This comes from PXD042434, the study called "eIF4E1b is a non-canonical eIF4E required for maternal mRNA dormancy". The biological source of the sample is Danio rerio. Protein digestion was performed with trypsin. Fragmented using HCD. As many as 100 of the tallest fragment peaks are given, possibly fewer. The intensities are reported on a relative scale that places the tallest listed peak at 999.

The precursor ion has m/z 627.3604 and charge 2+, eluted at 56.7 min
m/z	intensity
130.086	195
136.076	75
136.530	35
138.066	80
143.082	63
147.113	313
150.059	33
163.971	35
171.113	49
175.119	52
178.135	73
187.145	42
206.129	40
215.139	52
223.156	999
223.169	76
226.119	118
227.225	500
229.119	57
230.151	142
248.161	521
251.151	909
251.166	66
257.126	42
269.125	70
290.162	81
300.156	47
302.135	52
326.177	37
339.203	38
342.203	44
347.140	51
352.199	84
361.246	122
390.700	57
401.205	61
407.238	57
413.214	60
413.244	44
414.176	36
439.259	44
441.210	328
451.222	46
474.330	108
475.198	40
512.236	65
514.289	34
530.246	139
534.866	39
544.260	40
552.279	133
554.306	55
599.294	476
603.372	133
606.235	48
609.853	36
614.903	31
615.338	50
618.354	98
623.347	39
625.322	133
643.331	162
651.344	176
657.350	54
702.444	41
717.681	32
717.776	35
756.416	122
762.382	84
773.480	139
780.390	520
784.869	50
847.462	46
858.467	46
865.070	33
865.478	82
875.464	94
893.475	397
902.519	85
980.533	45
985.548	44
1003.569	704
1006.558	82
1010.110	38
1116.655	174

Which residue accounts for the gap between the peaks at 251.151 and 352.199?
The match is threonine (T): gap 101.048, residue mass 101.048.

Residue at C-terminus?
It is lysine (K).

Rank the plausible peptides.
HLTEAVELITK
P(correct): 99%

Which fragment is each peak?
223.156 [a2] | 251.151 [b2] | 1003.569 [y9] | 248.161 [y2] | 780.390 [b7] | 893.475 [b8] | 147.113 [y1] | 130.086 [y1-NH3] | 651.344 [b6] | 1116.655 [y10] | 230.151 [y2-H2O] | 773.480 [y7] | 552.279 [b5] | 603.372 [y5] | 361.246 [y3] | 474.330 [y4] | 618.354 [precursor-H2O^2+] | 875.464 [b8-H2O] | 902.519 [y8] | 762.382 [b7-H2O] | 352.199 [b3] | 1006.558 [b9] | 865.478 [a8] | 401.205 [internal TEAV] | 229.119 [internal VE] | 390.700 [b7^2+] | 554.306 [b10^2+] | 215.139 [internal LT] | 302.135 [internal TEA] | 171.113 [internal AV] | 300.156 [internal EAV] | 413.244 [internal AVEL] | 342.203 [internal VEL] | 187.145 [internal LT-CO] | 702.444 [y6] | 326.177 [b6^2+]